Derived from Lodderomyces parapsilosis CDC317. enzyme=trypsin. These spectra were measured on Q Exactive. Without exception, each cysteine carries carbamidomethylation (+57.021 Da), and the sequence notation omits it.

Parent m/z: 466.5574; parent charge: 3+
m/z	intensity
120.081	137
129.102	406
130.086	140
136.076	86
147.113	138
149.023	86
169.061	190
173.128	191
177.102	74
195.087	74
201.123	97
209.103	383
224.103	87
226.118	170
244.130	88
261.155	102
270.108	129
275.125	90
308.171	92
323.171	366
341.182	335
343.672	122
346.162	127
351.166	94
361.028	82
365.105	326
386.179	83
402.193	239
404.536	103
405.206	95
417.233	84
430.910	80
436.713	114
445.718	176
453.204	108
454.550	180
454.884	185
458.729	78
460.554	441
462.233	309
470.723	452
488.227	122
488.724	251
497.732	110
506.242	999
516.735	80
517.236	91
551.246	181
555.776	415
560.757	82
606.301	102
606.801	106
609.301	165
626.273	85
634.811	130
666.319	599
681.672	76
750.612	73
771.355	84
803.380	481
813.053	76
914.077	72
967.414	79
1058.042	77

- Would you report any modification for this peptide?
  No, nothing to report.

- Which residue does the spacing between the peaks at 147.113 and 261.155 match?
  A residue mass of 114.043, that of asparagine (N), matches the observed gap of 114.042.

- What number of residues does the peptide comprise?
  The peptide has 14 residues.

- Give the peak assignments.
  506.242,y10++
666.319,y7
803.380,y8
470.723,y9++
460.554,precursor-H2O+++
555.776,y11++
129.102,y1-H2O
209.103,AH internal
462.233,y5
402.193,y8++
173.128,TV-CO internal
169.061,b2-H2O
609.301,y6
130.086,y1-NH3
147.113,y1
120.081,imm. F
634.811,y13++
270.108,b3-H2O
346.162,AHH internal
488.227,b10-H2O++
497.732,y10-NH3++
606.801,y12++ isotope
404.536,y12+++
606.301,y12++
261.155,y2
201.123,TV internal
405.206,y4
308.171,VAH internal
517.236,b11-H2O++ isotope
275.125,HH internal
244.130,y2-NH3
626.273,b13++
771.355,b8-H2O
386.179,b8-H2O++
516.735,b11-H2O++
195.087,HG internal

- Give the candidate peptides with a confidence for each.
  EGTVAHHGFGGSNK (0.99)